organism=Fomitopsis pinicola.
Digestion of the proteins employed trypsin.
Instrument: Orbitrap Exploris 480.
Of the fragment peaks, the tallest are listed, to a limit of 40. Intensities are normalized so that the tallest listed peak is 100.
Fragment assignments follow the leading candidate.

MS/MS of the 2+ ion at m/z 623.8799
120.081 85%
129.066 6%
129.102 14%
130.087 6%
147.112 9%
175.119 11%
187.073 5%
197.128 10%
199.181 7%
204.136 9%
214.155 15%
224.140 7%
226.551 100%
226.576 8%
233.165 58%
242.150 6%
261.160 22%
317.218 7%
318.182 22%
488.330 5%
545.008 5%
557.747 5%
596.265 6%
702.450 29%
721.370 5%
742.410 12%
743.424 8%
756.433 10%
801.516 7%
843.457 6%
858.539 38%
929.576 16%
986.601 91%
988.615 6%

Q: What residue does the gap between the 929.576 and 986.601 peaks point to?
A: The spacing comes out at 57.025. That corresponds to glycine (G), residue mass 57.021.

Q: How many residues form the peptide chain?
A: 12 residues in total.

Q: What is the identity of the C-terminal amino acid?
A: Arginine (R).

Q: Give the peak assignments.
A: 175.119 y1, 702.450 y6, 801.516 y7, 858.539 y8, 929.576 y9, 986.601 y10, 261.160 b2, 318.182 b3, 233.165 a2, 129.066 int. GA, 242.150 int. LGA, 120.081 imm. F

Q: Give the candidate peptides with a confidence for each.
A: FLGAGVTLSLLR - confident

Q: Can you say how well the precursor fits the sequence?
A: The calculated value is m/z 623.8795, and the resulting error is +0.6 ppm.

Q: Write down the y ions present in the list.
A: y1, y6, y7, y8, y9 and y10.

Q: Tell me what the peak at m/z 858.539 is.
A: Assignment for m/z 858.539: y8, i.e. the last 8 residues (GVTLSLLR), charge 1+.